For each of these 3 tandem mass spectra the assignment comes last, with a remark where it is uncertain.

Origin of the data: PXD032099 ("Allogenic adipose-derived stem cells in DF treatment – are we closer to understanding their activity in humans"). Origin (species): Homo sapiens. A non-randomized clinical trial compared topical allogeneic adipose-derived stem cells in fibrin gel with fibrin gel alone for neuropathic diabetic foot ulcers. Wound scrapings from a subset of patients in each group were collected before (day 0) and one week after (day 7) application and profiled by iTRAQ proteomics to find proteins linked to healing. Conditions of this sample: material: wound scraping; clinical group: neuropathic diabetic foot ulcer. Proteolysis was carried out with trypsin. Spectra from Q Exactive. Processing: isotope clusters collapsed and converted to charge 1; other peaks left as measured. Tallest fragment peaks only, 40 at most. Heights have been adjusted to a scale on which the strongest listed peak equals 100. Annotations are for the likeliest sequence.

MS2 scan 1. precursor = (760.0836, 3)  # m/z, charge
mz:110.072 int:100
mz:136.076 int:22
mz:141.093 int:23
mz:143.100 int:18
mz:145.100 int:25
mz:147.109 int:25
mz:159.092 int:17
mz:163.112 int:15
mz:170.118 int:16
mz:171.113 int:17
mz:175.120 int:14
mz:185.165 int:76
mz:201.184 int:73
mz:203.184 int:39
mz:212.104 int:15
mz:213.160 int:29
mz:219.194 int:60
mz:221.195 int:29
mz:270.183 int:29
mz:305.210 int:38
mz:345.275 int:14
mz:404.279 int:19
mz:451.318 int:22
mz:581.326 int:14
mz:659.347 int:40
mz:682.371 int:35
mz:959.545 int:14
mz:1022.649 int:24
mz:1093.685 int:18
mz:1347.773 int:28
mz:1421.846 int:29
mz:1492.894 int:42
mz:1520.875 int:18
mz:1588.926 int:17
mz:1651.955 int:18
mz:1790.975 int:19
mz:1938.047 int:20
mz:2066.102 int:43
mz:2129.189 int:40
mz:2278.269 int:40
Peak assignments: no assignments
Suggested sequence: no peptide assigned

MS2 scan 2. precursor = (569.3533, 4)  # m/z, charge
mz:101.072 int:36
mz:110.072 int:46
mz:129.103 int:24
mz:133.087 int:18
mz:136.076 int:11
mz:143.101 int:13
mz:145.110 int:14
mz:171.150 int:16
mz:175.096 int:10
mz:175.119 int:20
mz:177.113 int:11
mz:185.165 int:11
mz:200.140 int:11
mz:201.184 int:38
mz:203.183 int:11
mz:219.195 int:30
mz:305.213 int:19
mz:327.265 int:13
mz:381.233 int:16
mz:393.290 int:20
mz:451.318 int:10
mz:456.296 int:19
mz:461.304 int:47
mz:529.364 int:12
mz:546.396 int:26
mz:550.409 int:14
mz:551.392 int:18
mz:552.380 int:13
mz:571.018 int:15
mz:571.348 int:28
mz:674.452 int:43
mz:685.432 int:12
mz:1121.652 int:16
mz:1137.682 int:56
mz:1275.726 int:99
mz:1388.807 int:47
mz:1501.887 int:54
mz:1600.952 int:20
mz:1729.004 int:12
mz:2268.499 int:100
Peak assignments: {"101.072": "immonium Q", "110.072": "immonium H", "175.119": "y1", "305.213": "intact tag", "529.364": "b2-NH3", "546.396": "b2", "674.452": "b3", "1121.652": "y7-NH3", "1275.726": "y8", "1388.807": "y9", "1501.887": "y10", "1600.952": "y11", "1729.004": "y12"}
Suggested sequence: LK[iTRAQ8plex]QVLLHQQAK[iTRAQ8plex]FGR [0.85]
Calculated mass: 2273.3946 Da
Backbone bonds with an ion: 6 of 13
Protein match: Lactotransferrin (LTF, P02788)

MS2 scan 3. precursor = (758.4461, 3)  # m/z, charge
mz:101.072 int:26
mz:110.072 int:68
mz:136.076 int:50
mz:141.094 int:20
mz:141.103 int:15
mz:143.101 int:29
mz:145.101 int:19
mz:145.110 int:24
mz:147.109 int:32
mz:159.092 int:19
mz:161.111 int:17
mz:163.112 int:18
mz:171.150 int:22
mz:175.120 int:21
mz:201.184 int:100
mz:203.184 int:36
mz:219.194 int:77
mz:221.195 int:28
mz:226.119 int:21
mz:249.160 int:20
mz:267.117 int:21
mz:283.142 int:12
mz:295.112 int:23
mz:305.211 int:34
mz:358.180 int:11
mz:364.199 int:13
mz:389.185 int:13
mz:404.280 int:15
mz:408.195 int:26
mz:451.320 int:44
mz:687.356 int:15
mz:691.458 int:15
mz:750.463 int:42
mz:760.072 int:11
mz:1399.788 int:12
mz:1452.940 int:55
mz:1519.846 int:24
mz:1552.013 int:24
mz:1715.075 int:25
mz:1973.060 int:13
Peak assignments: {"101.072": "immonium Q", "136.076": "immonium Y", "249.160": "a2", "283.142": "GPQ internal", "389.185": "PQY internal", "451.320": "y1", "691.458": "y7++", "1452.940": "y8", "1552.013": "y9", "1715.075": "y10"}
Suggested sequence: YLGPQYVAGITNLK[iTRAQ8plex]K[iTRAQ8plex] [0.75]